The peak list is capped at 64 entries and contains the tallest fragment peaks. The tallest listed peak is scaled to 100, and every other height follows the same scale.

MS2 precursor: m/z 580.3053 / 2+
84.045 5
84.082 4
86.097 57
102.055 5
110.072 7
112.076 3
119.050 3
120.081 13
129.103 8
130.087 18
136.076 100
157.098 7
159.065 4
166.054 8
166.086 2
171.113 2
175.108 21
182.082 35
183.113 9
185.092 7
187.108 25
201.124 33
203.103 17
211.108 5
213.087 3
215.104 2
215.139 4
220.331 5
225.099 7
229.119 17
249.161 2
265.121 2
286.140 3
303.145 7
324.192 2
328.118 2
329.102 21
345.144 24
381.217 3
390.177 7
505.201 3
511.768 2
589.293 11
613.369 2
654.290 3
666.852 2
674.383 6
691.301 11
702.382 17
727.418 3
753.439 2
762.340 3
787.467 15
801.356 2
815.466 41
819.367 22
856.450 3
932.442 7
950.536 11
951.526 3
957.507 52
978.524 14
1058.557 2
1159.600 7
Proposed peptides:
1. TTTERILYY [secure]
PTMs: none
Chemical formula: C53H82N12O17
Monoisotopic mass: 1158.5921 Da
Cleavages seen: 8 of 8
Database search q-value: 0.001
Protein: Ribosome-releasing factor 2, mitochondrial (GFM2, Q969S9)
Residues: 85-93
Precursor neutral mass: 1158.596 Da
Annotated peaks: 84.045 (immonium E-H2O); 86.097 (immonium L/I); 102.055 (immonium E); 136.076 (immonium Y); 175.108 (a2+); 182.082 (y1+); 185.092 (b2-H2O+); 203.103 (b2+); 286.140 (b3-H2O+); 345.144 (y2+); 589.293 (b5+); 674.383 (a6+); 702.382 (b6+); 727.418 (y5+); 787.467 (a7+); 815.466 (b7+); 856.450 (y6+); 950.536 (a8+); 957.507 (y7+); 978.524 (b8+); 1058.557 (y8+); 1159.600 (prec+)

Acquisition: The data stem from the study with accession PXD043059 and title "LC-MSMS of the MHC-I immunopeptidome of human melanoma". The sample was obtained from Homo sapiens. Sample details: extract: MHC class I immunoprecipitated peptides. Enzyme: none (no digestion step). Instrument | orbitrap.